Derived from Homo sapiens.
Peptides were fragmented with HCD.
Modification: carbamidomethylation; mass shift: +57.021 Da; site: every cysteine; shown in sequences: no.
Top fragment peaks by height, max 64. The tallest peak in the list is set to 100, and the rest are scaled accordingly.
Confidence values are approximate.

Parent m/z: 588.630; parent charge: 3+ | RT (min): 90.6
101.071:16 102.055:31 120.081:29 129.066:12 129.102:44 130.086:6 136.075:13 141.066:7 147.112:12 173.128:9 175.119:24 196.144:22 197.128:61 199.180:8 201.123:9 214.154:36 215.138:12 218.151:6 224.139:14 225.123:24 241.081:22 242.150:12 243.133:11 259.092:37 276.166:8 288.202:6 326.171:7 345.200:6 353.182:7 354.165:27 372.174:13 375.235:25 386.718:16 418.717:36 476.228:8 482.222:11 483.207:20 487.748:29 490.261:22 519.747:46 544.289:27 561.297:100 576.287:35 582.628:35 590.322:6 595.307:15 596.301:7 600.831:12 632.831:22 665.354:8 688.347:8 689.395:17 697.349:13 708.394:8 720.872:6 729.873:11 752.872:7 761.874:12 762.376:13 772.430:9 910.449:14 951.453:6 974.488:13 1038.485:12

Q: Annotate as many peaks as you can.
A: {"175.119": "y(1) +R", "276.166": "y(2) +T", "375.235": "y(3) +V", "490.261": "y(4) +D", "561.297": "y(5) +A", "689.395": "y(6) +K", "345.200": "y(6)²⁺", "418.717": "y(7)²⁺ +M(ox)", "951.453": "y(8) +D", "476.228": "y(8)²⁺", "1038.485": "y(9) +S", "519.747": "y(9)²⁺", "576.287": "y(10)²⁺ +L", "632.831": "y(11)²⁺ +L", "697.349": "y(12)²⁺ +E", "761.874": "y(13)²⁺ +E", "242.150": "b(2) +QL", "772.430": "y(7)-CH4SO", "386.718": "y(7)-CH4SO²⁺", "974.488": "y(9)-CH4SO", "487.748": "y(9)-CH4SO²⁺", "544.289": "y(10)-CH4SO²⁺", "600.831": "y(11)-CH4SO²⁺", "665.354": "y(12)-CH4SO²⁺", "688.347": "y(12)-H2O²⁺", "729.873": "y(13)-CH4SO²⁺", "752.872": "y(13)-H2O²⁺", "224.139": "b(2)-H2O", "225.123": "b(2)-NH3", "353.182": "b(3)-H2O", "354.165": "b(3)-NH3", "482.222": "b(4)-H2O", "483.207": "b(4)-NH3", "595.307": "b(5)-H2O", "708.394": "b(6)-H2O", "910.449": "b(8)-H2O", "101.071": "a(1)", "214.154": "a(2)", "582.628": "parent-H2O³⁺", "173.128": "internal LS-CO", "201.123": "internal LS", "215.138": "internal LE-CO", "241.081": "internal EE-H2O", "243.133": "internal LE", "259.092": "internal EE", "372.174": "internal LEE", "102.055": "E immonium", "762.376": "y(13)²⁺ isotope"}

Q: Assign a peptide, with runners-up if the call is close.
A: QLEELLSDM(ox)KADVTR
Confidence: 0.99
Competing matches: none

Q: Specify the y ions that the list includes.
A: y1, y2, y3, y4, y5, y6, y7, y8, y9, y10, y11, y12 and y13.

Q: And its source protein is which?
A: Chromodomain-helicase-DNA-binding protein 5 (CHD5, Q8TDI0), residues 1863 to 1877 (other genes whose proteins hold it: 2).

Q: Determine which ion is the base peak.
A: Identity of m/z 561.297: y(5) - the last 5 residues (ADVTR), charge 1+.

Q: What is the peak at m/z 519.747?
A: m/z 519.747 is identified as y(9)²⁺, representing the last 9 residues (SDMKADVTR), charge 2+.